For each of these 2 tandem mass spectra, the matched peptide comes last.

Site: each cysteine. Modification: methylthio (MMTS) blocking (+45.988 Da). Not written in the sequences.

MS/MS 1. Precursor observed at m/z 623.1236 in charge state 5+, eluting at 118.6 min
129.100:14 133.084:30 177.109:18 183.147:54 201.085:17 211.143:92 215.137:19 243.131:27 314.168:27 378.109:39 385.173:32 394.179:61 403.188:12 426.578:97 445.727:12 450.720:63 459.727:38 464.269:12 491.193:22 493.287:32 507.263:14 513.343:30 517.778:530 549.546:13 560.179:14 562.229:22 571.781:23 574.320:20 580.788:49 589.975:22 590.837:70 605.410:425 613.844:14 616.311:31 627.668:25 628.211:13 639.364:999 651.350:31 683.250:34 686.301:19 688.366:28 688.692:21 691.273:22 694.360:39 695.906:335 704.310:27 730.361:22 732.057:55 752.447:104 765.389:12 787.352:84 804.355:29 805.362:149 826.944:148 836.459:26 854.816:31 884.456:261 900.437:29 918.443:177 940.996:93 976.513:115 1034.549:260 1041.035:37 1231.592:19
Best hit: KDGSASGTTLLEALDCILPPTRPTDKPLR
Reliability: 90%
Next best: none close
Ion assignments: 183.147 (int(LP-CO)); 201.085 (int(EA)); 211.143 (int(LP)); 215.137 (int(TL)); 243.131 (int(LE)); 314.168 (int(LEA)); 378.109 (int(LDC)); 394.179 (b9-H2O²⁺); 403.188 (b9²⁺); 426.578 (y11³⁺); 450.720 (b10-H2O²⁺); 459.727 (b10²⁺); 464.269 (y12³⁺); 491.193 (int(LDCI)); 507.263 (b11-H2O²⁺); 513.343 (y4); 571.781 (b12-H2O²⁺); 580.788 (b12²⁺); 589.975 (y15³⁺); 590.837 (y10²⁺); 616.311 (b13²⁺); 627.668 (y16³⁺); 639.364 (y11²⁺); 651.350 (y17³⁺); 686.301 (b8-H2O); 694.360 (y18³⁺); 695.906 (y12²⁺); 704.310 (b8); 730.361 (b15²⁺); 732.057 (y19³⁺); 752.447 (y13²⁺); 787.352 (b9-H2O); 805.362 (b9); 826.944 (y14²⁺); 884.456 (y15²⁺); 900.437 (b10-H2O); 918.443 (b10); 940.996 (y16²⁺); 976.513 (y17²⁺); 1041.035 (y18²⁺)

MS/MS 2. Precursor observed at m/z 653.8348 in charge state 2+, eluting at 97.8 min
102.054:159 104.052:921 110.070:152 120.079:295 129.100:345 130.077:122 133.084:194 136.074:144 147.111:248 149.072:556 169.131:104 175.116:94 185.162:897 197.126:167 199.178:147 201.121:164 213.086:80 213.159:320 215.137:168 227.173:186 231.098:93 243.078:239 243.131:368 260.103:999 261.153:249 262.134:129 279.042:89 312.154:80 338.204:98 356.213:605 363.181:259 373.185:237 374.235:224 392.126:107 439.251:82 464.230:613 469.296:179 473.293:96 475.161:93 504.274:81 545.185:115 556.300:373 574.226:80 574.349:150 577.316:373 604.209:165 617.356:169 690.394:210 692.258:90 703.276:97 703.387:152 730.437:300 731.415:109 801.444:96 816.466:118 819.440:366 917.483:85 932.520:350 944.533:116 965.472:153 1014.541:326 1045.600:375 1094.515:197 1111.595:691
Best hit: LVECLETVLNK
Reliability: 99%
Next best: none close
Ion assignments: 102.054 (imm E); 129.100 (y1-H2O); 147.111 (y1); 185.162 (a2); 213.159 (b2); 261.153 (y2); 374.235 (y3); 574.349 (y5); 703.387 (y6); 816.466 (y7); 965.472 (y8); 1094.515 (y9)

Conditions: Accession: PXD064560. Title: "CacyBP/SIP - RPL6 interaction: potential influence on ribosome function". The sample was sourced from Mus musculus. The study asks whether CacyBP/SIP interacts with ribosomal proteins and affects ribosome function. FLAG-tagged CacyBP/SIP, or empty FLAG vector as control, was expressed in mouse neuroblastoma NB2a cells, immunoprecipitated with anti-FLAG resin, and co-purifying proteins were identified by mass spectrometry. The protein sample was treated with trypsin for digestion.